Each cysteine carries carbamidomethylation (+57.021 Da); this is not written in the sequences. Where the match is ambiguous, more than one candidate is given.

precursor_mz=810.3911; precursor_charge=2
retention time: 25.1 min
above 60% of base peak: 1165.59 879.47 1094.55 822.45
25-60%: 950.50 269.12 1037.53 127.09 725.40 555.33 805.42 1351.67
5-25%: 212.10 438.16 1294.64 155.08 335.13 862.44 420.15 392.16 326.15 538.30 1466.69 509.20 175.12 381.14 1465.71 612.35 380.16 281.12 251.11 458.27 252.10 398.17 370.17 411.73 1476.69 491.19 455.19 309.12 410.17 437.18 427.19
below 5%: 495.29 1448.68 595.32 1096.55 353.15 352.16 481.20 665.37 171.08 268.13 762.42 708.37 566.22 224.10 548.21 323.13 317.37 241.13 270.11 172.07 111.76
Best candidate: GPNGEAGSAGPP[Oxidation]GPP[Oxidation]GLR
Match confidence: 75%
Runners-up: none found
Identified fragments: y1 = 175.12; y4 = 458.27; y5 = 555.33; y6 = 612.35; y7 = 725.40; y8 = 822.45; y9 = 879.47; y10 = 950.50; y11 = 1037.53; y12 = 1094.55; y13 = 1165.59; y14 = 1294.64; y15 = 1351.67; y16 = 1465.71; b2 = 155.08; b3 = 269.12; b4 = 326.15; b5 = 455.19; y5-17 = 538.30; y6-17 = 595.32; y7-17 = 708.37; y8-17 = 805.42; y9-17 = 862.44; y16-17 = 1448.68; b3-18 = 251.11; b3-17 = 252.10; b4-17 = 309.12; b5-18 = 437.18; b5-17 = 438.16; b6-17 = 509.20; b7-17 = 566.22; a2 = 127.09; a3 = 241.13; a5 = 427.19; int(P[Oxidation]G) = 171.08; int(NG) = 172.07; int(PN) = 212.10; int(GPP[Oxidation]) = 268.13; int(PNGE) = 398.17

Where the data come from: The analysed material came from Homo sapiens. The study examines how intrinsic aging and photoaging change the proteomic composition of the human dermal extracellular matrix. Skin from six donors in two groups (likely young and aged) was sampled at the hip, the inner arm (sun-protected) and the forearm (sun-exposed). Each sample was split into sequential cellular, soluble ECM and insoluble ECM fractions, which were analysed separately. Conditions of this sample: material: skin, forearm (sun-exposed); extract: insoluble ECM fraction (CNBr digest). Proteins were cut into peptides with trypsin. Instrument | LTQ Orbitrap Velos.